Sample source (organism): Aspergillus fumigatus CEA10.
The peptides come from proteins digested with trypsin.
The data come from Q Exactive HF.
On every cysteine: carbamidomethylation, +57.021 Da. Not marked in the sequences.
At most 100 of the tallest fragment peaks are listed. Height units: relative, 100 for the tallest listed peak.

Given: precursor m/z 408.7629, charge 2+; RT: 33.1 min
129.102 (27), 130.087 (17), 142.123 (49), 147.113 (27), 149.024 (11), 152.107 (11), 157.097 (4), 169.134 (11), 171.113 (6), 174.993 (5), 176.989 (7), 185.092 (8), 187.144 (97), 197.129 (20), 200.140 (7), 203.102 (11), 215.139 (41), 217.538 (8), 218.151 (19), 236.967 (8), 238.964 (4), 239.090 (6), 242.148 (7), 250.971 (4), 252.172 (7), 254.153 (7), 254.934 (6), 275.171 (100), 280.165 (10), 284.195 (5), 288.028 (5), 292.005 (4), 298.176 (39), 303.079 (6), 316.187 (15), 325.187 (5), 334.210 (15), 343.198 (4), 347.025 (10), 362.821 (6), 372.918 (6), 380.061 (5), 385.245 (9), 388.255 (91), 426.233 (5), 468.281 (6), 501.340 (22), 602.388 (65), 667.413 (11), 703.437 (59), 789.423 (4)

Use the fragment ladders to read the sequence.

The precursor m/z of 408.7629 at charge 2+ translates to a neutral mass of 815.511 Da.

The y series is read from the C-terminus and starts from water plus a proton (19.018):
y1 147.113: +128.095 = K
y2 218.151: +71.038 = A
y3 275.171: +57.020 = G
y4 388.255: +113.084 = L/I
y5 501.340: +113.085 = L/I
y6 602.388: +101.048 = T
y7 703.437: +101.049 = T
Last y -> MH+ (whole peptide): 113.08 = L/I

b series read N-terminus first; origin at a proton (1.007):
b2 215.139: +214.132 = tentatively L/I + T, order unknown
b3 316.187: +101.048 = T

The match is ITTIIGAK (calculated mass 815.512 Da). The steps do not tell L from I, so the letters chosen there are not shown by the ladders.

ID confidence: 99%
Fragment ions: y3 275.171, a2 187.144, y4 388.255, y6 602.388, y7 703.437, b2 215.139, b3-H2O 298.176, y1-H2O 129.102, y1 147.113, y5 501.340, b2-H2O 197.129, y2 218.151, y1-NH3 130.087, b3 316.187, int. TT 203.102, int. TIIG 385.245, int. TT-H2O 185.092, y2-H2O 200.140, int. IG 171.113, int. IIG 284.195